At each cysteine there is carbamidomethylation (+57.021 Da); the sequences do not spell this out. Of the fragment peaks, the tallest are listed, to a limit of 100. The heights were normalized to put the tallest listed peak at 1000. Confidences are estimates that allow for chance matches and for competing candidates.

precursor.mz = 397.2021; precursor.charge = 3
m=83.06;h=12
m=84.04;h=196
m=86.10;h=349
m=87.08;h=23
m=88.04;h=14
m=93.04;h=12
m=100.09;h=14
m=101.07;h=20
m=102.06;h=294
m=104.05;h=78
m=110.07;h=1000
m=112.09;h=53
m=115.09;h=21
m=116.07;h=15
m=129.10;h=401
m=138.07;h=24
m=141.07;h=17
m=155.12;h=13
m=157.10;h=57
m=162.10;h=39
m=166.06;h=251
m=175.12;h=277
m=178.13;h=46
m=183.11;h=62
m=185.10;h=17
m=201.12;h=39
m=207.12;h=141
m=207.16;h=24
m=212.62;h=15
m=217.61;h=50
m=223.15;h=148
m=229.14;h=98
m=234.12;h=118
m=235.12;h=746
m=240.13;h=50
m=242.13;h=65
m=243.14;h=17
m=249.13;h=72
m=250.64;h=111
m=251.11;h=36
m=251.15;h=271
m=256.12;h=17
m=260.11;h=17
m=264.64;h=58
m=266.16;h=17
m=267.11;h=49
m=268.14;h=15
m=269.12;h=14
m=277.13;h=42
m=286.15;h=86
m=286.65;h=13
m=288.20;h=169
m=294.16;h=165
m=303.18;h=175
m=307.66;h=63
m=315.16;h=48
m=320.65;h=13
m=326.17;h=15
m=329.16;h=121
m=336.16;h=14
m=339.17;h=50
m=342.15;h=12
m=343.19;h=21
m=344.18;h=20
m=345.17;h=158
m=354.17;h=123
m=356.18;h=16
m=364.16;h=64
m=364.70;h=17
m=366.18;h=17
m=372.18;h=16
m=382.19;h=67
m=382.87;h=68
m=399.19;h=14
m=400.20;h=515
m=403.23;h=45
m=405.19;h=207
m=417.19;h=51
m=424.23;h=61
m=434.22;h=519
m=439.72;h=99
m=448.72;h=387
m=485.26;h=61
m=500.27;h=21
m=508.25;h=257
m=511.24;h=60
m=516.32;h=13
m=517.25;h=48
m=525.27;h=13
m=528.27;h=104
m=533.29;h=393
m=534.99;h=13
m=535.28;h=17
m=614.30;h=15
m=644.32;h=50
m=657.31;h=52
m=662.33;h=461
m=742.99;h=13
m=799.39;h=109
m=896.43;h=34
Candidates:
1. (carb)-LHPHEVMQR (almost certain, 99%)
Elemental formula: C50H80N18O14S
Matched intensity: 70%
Cleavages seen: 8 of 8
Protein's organism: Homo sapiens
Precursor neutral mass: 1188.584 Da
Residues the ladder does not order: none
Fragment assignments: E-18 immonium (84.04); L/I immonium (86.10); Q immonium (101.07); E immonium (102.06); M immonium (104.05); H immonium (110.07); R-17 immonium (112.09); a1 (129.10); b1 (157.10); y1 (175.12); int. HP-28 (207.12); y3^2 (217.61); int. HP (235.12); int. MQ (260.11); b4^2 (264.64); a2 (266.16); int. HE (267.11); y2-17 (286.15); b2 (294.16); y2 (303.18); b5^2 (329.16); y8^3 (345.17); int. PHE (364.16); int. HEV (366.18); int. HPH (372.18); y6^2 (400.20); y3-17 (417.19); y3 (434.22); y7-18^2 (439.72); y7^2 (448.72); a4 (500.27); y8^2 (517.25); b4 (528.27); y4 (533.29); y5-18 (644.32); b5 (657.31); y5 (662.33); y6 (799.39); y7 (896.43)

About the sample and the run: This one is from Homo sapiens. Protease: trypsin. Precursors were fragmented using HCD.